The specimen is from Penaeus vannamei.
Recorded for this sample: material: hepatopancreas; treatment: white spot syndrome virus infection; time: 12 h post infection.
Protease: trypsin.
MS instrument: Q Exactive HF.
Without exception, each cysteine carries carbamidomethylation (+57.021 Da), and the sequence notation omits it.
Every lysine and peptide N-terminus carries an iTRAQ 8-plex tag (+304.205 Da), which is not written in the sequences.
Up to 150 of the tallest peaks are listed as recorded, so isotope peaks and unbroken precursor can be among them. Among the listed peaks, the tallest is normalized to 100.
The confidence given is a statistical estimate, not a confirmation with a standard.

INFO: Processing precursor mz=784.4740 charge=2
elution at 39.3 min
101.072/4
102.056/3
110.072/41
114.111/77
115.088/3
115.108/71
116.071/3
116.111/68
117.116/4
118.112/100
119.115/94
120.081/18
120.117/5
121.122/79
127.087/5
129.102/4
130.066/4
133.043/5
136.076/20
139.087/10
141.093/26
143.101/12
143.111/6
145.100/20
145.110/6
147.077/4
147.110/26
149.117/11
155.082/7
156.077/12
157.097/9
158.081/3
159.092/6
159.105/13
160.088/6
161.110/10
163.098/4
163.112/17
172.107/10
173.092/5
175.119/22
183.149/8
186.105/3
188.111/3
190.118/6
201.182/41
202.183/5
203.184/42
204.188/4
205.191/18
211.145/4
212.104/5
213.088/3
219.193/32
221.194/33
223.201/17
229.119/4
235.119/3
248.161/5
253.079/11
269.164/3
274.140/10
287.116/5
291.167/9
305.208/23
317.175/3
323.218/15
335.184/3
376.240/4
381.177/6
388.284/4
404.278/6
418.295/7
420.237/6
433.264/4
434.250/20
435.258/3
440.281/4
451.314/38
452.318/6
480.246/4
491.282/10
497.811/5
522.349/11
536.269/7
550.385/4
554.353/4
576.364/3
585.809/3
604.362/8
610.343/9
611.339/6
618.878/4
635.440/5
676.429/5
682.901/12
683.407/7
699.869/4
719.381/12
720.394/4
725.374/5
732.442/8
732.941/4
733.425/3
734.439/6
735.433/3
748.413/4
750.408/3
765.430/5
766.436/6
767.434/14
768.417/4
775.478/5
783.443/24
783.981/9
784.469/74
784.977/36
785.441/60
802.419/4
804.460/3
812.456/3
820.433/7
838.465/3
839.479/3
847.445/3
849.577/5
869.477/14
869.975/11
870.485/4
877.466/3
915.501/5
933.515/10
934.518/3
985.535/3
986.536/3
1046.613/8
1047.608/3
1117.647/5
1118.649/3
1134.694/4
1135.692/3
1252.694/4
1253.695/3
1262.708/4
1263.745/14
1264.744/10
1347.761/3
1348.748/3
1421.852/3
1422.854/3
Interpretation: EGLDTIIAK
Reliability: 99%
Modified residues: only the fixed ones
Precursor error: -6.9 ppm
Backbone bonds with an ion: 8 of 8
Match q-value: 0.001
Protein match: Projectin (C7M84_009914, A0A423T5F8)
Protein positions: 724-732
Organism: Penaeus vannamei
Measured neutral mass: 1566.933 Da
Cleavage: one end was not made by the enzyme
Residues the ladder does not order: none
What each peak is:
imm. E: 102.056
reporter: 114.111
reporter: 115.108
reporter: 116.111
reporter: 117.116
reporter: 118.112
reporter: 119.115
reporter: 120.117
reporter: 121.122
b1: 434.250
y1: 451.314
y1 13C: 452.318
b2: 491.282
y2: 522.349
a3: 576.364
b3: 604.362
y3: 635.440
b4: 719.381
precursor-H2O++: 775.478
b5-H2O: 802.419
b5: 820.433
y5: 849.577
b6-H2O: 915.501
b6: 933.515
b6 13C: 934.518
b7: 1046.613
b7 13C: 1047.608
b8: 1117.647
b8 13C: 1118.649
y8: 1134.694
y8 13C: 1135.692